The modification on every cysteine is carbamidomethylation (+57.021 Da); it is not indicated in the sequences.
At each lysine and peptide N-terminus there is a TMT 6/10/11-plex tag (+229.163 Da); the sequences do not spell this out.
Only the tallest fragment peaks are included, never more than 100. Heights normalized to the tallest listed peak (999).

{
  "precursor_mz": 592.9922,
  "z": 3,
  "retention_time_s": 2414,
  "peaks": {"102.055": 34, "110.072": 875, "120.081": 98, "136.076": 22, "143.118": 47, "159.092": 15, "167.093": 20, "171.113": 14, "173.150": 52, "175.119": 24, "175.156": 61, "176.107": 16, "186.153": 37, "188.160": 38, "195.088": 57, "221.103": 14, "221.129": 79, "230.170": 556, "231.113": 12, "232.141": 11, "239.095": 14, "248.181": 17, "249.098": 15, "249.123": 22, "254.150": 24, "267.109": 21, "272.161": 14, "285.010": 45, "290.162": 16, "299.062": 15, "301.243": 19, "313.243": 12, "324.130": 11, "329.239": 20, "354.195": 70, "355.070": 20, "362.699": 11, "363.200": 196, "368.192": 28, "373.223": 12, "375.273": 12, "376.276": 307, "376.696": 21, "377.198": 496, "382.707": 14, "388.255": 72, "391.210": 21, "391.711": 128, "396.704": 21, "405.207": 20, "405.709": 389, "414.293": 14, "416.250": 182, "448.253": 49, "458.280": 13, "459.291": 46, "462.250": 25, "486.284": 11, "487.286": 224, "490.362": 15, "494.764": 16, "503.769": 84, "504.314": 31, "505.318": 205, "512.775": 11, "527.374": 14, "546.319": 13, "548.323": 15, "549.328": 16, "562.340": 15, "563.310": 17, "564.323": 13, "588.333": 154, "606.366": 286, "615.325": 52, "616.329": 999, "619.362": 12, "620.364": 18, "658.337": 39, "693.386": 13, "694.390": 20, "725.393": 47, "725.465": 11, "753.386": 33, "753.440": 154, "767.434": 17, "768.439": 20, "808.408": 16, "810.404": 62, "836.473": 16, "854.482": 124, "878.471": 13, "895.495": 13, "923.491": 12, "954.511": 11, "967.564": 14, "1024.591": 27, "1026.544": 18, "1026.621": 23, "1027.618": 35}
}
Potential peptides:
1. WAEHGLTFTEK	very high, 99%
Monoisotopic mass: 1775.9612 Da; Precursor mass error: -3.6 ppm; Intensity explained: 80%; Cleavages seen: 10 of 10; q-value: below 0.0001; Protein match: Non-selective voltage-gated ion channel VDAC1 (vdac1, Q6NWC1); Protein positions: 64-74; Neutral mass: 1775.955 Da; Residues the ladder does not order: none
Interpreted peaks: 102.06 imm. E, 110.07 imm. H, 120.08 imm. F, 143.12 internal GL-CO, 159.09 imm. W, 167.09 internal HG-CO, 171.11 internal GL, 195.09 internal HG, 221.13 internal TF-CO, 230.17 tag ion, 231.11 internal TF-H2O, 249.10 internal EH-H2O, 249.12 internal TF, 254.15 internal GLT-H2O, 267.11 internal EH, 272.16 internal GLT, 324.13 internal EHG, 368.19 b4-H2O++, 376.28 y1, 377.20 b4++, 388.26 a1, 396.70 b5-H2O++, 405.71 b5++, 416.25 b1, 459.29 a2, 462.25 b6++, 487.29 b2, 503.77 b7-H2O++, 505.32 y2, 512.78 b7++, 588.33 a3, 606.37 y3, 616.33 b3, 725.39 a4, 753.39 b4, 753.44 y4, 810.40 b5, 836.47 y5-H2O, 854.48 y5, 895.50 a6, 923.49 b6, 967.56 y6, 1024.59 y7

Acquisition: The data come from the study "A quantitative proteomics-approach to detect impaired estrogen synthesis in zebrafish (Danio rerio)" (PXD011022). The origin of the sample is Danio rerio. Sample details: material: testis; time: 21 days exposure. Digestion protease: trypsin. Mass spectrometer: Q Exactive.